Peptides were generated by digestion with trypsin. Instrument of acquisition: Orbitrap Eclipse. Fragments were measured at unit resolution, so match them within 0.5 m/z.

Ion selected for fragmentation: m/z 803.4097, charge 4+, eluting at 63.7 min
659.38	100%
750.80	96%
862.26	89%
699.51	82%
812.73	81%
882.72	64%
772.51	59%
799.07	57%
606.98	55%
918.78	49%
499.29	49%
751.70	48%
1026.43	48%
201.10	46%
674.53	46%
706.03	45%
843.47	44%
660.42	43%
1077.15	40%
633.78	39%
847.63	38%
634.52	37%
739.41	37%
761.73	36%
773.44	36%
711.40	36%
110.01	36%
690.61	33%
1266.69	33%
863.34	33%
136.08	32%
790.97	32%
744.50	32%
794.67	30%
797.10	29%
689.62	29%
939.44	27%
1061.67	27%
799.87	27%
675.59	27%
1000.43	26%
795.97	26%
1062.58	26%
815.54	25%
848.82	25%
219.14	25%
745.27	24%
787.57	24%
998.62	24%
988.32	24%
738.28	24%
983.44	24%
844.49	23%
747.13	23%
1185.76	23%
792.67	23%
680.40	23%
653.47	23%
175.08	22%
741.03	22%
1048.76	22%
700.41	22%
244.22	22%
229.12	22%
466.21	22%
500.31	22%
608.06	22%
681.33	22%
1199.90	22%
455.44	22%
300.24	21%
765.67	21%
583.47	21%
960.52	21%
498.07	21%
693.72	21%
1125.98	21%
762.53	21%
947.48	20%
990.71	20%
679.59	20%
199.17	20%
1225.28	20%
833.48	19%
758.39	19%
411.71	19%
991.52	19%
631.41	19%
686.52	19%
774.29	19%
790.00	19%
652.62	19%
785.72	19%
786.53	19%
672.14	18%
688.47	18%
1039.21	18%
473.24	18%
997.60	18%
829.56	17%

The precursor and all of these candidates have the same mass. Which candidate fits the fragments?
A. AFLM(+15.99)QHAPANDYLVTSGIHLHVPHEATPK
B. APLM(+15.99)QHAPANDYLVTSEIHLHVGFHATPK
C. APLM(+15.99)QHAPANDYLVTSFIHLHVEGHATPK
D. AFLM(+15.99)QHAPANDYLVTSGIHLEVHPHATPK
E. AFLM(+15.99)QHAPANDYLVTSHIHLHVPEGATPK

Candidate E. Matched b and y ions per candidate: 20 for A, 7 for B, 8 for C, 20 for D and 22 for E.

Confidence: 99%
Ion assignments: 110.01 imm. H, 136.08 imm. Y, 201.10 b2-18, 219.14 b2, 244.22 y2, 473.24 y5, 688.47 b12^2, 699.51 y7, 700.41 y7 13C, 744.50 b6, 761.73 y14^2, 794.67 b14^2, 799.07 p-18^4, 812.73 y15^2, 815.54 b7, 862.26 y16^2, 918.78 y17^2, 983.44 b9, 1000.43 y18^2, 1048.76 y10 or y19-18^2, 1185.76 y11